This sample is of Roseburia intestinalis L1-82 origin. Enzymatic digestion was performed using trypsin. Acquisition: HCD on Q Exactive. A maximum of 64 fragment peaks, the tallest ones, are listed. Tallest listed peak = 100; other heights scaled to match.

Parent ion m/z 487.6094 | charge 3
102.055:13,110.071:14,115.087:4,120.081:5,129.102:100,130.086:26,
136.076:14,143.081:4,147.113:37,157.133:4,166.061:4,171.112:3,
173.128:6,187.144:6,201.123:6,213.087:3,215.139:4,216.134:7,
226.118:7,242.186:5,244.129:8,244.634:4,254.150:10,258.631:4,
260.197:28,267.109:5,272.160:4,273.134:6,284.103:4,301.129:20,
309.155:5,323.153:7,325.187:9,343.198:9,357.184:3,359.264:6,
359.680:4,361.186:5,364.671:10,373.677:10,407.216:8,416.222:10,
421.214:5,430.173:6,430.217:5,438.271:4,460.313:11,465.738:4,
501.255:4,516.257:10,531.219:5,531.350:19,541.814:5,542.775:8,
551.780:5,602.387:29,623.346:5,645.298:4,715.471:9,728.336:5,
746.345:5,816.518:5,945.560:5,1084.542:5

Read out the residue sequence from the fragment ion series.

In neutral form, the 3+ precursor at m/z 487.6094 has a mass of 1459.806 Da.

y series, C-terminal residue first, counted from water plus a proton (19.018):
y1 147.113: +128.095 = K
y2 260.197: +113.084 = L/I
y3 359.264: +99.067 = V
y4 460.313: +101.049 = T
y5 531.350: +71.037 = A
y6 602.387: +71.037 = A
y7 715.471: +113.084 = L/I
y8 816.518: +101.047 = T
y9 945.560: +129.042 = E
From the last y ion to the whole peptide (MH+): 515.25 = a gap, left open

The b series is read from the N-terminus and starts from a proton (1.007):
b2 216.134: +215.127 = maybe K + S; order not shown
b4 516.257: +300.123 = maybe H + Y, or N + W; order not shown
b5 645.298: +129.041 = E
b6 746.345: +101.047 = T

Sequence with mass gaps: <215.127><300.123>ETLAATVLK. L stands for leucine or isoleucine, which have the same mass.

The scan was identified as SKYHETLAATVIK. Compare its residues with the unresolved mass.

SK weighs 215.127, for the gap of 215.127.
YH weighs 300.122, for the gap of 300.123.
Total: 1459.803 Da calculated, 1459.806 Da from the precursor.

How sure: very strong
Peak labels: {"147.113": "y1 +K", "260.197": "y2 +I", "359.264": "y3 +V", "460.313": "y4 +T", "531.350": "y5 +A", "602.387": "y6 +A", "715.471": "y7 +L", "816.518": "y8 +T", "945.560": "y9 +E", "541.814": "y10++ +H", "623.346": "y11++ +Y", "216.134": "b2 +SK", "516.257": "b4 +YH", "258.631": "b4++", "645.298": "b5 +E", "323.153": "b5++", "746.345": "b6 +T", "373.677": "b6++", "430.217": "b7++ +L", "465.738": "b8++ +A", "501.255": "b9++ +A", "551.780": "b10++ +T", "129.102": "y1-H2O", "130.086": "y1-NH3", "242.186": "y2-H2O", "361.186": "b3-H2O", "728.336": "b6-H2O", "364.671": "b6-H2O++", "421.214": "b7-H2O++", "1084.542": "b10-H2O", "542.775": "b10-H2O++", "115.087": "int. AA-CO", "143.081": "int. AA", "173.128": "int. TV-CO", "187.144": "int. TL-CO", "201.123": "int. TV", "215.139": "int. TL", "226.118": "int. AAT-H2O", "244.129": "int. AAT", "254.150": "int. ATV-H2O", "267.109": "int. HE", "272.160": "int. ATV", "273.134": "int. YH-CO", "301.129": "int. YH", "343.198": "int. AATV", "430.173": "int. YHE", "531.219": "int. YHET", "102.055": "immonium E", "110.071": "immonium H", "136.076": "immonium Y"}